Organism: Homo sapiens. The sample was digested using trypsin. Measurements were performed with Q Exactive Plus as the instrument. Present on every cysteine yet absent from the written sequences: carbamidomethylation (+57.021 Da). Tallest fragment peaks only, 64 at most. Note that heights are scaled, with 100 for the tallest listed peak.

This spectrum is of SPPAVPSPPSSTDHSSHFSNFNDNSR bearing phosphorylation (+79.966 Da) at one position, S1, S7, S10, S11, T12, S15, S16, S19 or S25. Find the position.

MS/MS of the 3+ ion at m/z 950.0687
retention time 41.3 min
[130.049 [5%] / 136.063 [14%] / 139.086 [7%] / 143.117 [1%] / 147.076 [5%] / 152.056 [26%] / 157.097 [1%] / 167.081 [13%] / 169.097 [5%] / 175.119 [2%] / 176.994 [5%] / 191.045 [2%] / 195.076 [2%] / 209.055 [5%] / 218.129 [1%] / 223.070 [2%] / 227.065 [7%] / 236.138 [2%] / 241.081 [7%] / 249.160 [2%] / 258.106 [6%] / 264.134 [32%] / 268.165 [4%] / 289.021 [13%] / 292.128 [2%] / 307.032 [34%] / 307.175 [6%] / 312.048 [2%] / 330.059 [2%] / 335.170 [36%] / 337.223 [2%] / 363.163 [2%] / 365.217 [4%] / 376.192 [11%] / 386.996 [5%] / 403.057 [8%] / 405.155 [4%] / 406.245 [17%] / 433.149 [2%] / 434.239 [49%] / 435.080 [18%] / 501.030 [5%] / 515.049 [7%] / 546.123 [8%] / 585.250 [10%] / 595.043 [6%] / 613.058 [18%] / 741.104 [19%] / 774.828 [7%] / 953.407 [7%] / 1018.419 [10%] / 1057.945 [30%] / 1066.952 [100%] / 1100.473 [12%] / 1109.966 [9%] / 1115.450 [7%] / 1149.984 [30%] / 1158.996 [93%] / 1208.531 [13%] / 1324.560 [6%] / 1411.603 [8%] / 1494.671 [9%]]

Site = S1; peptide = S[+79.9663]PPAVPSPPSSTDHSSHFSNFNDNSR. With the modification on S1 there is a fit to b_4+ at 433.149, y_21++ at 1158.996 and y_22++ at 1208.531; with it on S7 there is not. A modification at S1 accounts for y_19++ at 1066.952, y_21++ at 1158.996 and y_22++ at 1208.531, whereas one at S10 does not. A fit to y_19++ at 1066.952, y_21++ at 1158.996 and y_22++ at 1208.531 is obtained with S1 and not with S11.

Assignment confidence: 99%
Fragment ions: 175.119 y_1+ | 376.192 y_3+ | 953.407 y_8+ | 1100.473 y_9+ | 1324.560 y_11+ | 1411.603 y_12+ | 774.828 y_13++ | 1018.419 y_18++ | 1066.952 y_19++ | 1158.996 y_21++ | 1208.531 y_22++ | 433.149 b_4+ | 1057.945 y_19-H2O++ | 1149.984 y_21-H2O++ | 167.081 b_2-H3PO4+ | 264.134 b_3-H3PO4+ | 335.170 b_4-H3PO4+ | 434.239 b_5-H3PO4+ | 405.155 a_4+ | 169.097 internal PA | 268.165 internal PAV | 365.217 internal PPAV | 585.250 internal PPSSTD